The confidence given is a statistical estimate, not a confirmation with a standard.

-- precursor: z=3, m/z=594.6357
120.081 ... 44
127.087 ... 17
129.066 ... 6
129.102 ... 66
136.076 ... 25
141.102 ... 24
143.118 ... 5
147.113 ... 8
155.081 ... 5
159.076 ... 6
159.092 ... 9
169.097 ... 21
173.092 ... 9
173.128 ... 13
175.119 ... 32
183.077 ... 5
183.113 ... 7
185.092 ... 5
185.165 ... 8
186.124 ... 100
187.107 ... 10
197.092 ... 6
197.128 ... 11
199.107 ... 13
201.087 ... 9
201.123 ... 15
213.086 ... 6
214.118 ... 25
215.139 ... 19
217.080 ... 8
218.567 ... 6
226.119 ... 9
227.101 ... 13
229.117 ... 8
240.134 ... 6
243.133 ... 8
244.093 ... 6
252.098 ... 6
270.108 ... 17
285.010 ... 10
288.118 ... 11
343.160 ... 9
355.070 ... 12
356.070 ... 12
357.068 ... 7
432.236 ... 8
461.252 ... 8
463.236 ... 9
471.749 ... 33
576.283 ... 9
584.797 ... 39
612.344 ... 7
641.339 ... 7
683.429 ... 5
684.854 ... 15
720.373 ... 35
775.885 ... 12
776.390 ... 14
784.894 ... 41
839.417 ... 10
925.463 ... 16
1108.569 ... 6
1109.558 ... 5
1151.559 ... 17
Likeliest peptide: NVEASIPEPQREAWR
Chance of being right: 0.99
Lower-ranked matches: -
PTMs: none
Formula: C77H120N24O25
Precursor mass error: -0.2 ppm
Intensity explained: 59%
Cleavages seen: 8 of 14
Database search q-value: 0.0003
Measured neutral mass: 1780.885 Da
Stretches of unproven order: N1-V2, P7-E8, P9-E12, A13-W14
Peak labels: [(159.076, "internal AS"), (159.092, "imm W"), (173.092, "internal EA-CO"), (173.128, "internal SI-CO"), (175.119, "y1"), (183.077, "internal EA-H2O"), (183.113, "internal SI-H2O"), (186.124, "a2"), (197.092, "b2-NH3"), (199.107, "internal PE-CO"), (201.087, "internal EA"), (201.123, "internal SI"), (214.118, "b2"), (226.119, "internal PQ"), (227.101, "internal PE"), (229.117, "internal VE"), (270.108, "internal EAS-H2O"), (288.118, "internal EAS"), (343.160, "b3"), (432.236, "y3"), (463.236, "y7-NH3++"), (471.749, "y7++"), (576.283, "y9-NH3++"), (584.797, "y9++"), (641.339, "y10++"), (684.854, "y11++"), (720.373, "y12++"), (775.885, "y13-H2O++"), (776.390, "y13-H2O++ iso1"), (784.894, "y13++"), (925.463, "y7-NH3"), (1151.559, "y9-NH3")]

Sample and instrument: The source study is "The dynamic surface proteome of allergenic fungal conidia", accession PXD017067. The sample: organism: Alternaria alternata; material: resting conidia. The protein sample was treated with trypsin for digestion. Run on Q Exactive.